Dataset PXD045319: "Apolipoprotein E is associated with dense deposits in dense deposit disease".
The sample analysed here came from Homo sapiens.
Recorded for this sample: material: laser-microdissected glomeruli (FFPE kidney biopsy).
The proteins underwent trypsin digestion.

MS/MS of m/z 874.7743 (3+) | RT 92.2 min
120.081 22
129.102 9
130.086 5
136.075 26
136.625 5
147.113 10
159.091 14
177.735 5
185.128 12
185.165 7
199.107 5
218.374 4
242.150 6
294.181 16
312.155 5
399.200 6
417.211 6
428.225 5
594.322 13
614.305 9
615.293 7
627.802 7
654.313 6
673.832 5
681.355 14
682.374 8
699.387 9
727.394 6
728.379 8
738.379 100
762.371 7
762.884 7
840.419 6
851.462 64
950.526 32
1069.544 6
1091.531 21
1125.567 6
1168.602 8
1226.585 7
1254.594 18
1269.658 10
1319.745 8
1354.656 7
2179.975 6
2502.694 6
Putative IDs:
1) IAIWGWSYGGYVTSMVLGSGSGVFK | 99%
Formula: C124H180N28O33S; Precursor mass error: +0.9 ppm; Share of listed intensity explained: 69%; Backbone bonds with an ion: 13 of 24; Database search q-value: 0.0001; Organism: Homo sapiens; Observed mass: 2621.301 Da; Order taken from the database: I1-A2, I3-W6, S7-G10, S14-M15, G20-V23
Assigned peaks:
147.113 y1+ +K
294.181 y2+ +F
594.322 y6+
681.355 y7+ +S
738.379 y8+ +G
851.462 y9+ +L
950.526 y10+ +V
1168.602 y12+ +SM
1269.658 y13+ +T
185.128 b2+ +IA
727.394 b6+
1091.531 b10+
1254.594 b11+ +Y
129.102 y1-H2O+
130.086 y1-NH3+
120.081 imm F
136.075 imm Y
159.091 imm W